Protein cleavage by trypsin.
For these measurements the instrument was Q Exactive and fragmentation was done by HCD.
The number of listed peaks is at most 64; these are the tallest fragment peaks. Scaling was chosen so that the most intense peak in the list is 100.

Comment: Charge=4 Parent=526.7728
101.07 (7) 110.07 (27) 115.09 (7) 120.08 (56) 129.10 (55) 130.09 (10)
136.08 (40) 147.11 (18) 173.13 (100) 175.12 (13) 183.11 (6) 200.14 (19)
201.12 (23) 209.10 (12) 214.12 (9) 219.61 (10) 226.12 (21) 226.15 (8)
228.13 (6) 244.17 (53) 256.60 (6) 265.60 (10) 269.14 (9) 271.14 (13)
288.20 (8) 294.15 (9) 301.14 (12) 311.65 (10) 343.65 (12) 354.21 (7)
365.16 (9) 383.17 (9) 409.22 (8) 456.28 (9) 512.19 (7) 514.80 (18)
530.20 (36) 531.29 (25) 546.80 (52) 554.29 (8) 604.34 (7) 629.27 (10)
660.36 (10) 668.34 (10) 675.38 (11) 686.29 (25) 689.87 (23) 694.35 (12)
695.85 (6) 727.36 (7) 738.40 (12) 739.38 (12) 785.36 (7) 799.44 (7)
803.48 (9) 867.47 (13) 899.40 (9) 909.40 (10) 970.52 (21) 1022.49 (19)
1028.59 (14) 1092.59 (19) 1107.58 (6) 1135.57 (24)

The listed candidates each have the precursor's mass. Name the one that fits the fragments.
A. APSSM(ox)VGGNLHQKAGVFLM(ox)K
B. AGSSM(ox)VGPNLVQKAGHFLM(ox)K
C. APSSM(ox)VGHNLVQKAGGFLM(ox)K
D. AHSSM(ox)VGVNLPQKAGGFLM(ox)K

Pick D, AHSSM(ox)VGVNLPQKAGGFLM(ox)K.

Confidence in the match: 99%
Fragment matches: imm Q 101.07; imm H 110.07; imm F 120.08; y1-18 129.10; y1-17 130.09; y1 147.11; b2 209.10; b5-18^2+ 256.60; b5^2+ 265.60; y4-17^2+ 269.14; GVN internal 271.14; y2 294.15; b7^2+ 343.65; PQK internal 354.21; b4-18 365.16; b4 383.17; b5-18 512.19; y10-64^2+ 514.80; b5 530.20; y10^2+ 546.80; y4 554.29; b6 629.27; y12^2+ 660.36; y6 668.34; y7-64 675.38; b7 686.29; y14^2+ 738.40; y7 739.38; b8 785.36; y8-64 803.48; y8 867.47; b9 899.40; y10-64 1028.59; y10 1092.59